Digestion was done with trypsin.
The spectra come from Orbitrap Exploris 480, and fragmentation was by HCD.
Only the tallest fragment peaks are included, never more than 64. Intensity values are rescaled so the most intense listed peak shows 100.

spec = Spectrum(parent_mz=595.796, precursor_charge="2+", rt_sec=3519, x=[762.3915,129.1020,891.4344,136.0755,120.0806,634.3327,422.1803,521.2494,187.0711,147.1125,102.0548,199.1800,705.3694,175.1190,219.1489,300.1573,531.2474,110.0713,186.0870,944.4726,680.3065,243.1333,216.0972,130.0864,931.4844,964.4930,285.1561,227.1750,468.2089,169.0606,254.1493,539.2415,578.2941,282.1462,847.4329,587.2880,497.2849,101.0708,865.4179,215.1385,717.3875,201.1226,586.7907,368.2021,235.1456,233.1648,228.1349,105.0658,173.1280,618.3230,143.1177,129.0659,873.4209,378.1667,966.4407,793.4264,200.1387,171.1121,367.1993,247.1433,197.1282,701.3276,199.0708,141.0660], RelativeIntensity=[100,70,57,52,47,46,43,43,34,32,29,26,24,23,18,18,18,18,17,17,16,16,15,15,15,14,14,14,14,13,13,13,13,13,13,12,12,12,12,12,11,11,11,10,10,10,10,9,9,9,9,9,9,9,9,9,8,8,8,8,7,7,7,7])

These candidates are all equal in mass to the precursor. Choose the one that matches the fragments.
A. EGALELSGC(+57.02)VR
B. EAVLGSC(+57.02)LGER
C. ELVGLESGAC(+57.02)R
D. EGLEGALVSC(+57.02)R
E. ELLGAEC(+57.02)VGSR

Option: D; peptide: EGLEGALVSC(+57.02)R.

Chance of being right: 99%
Ions assigned: 175.1190: y1, 422.1803: y3, 521.2494: y4, 634.3327: y5, 705.3694: y6, 762.3915: y7, 891.4344: y8, 187.0711: b2, 300.1573: b3, 873.4209: y8-H2O, 169.0606: b2-H2O, 282.1462: b3-H2O, 468.2089: b5-H2O, 539.2415: b6-H2O, 102.0548: a1, 586.7907: p-H2O 2+, 101.0708: int GA-CO, 129.0659: int GA, 143.1177: int GL-CO, 171.1121: int GL, 215.1385: int LE-CO, 243.1333: int LE, 587.2880: p-H2O 2+ M+1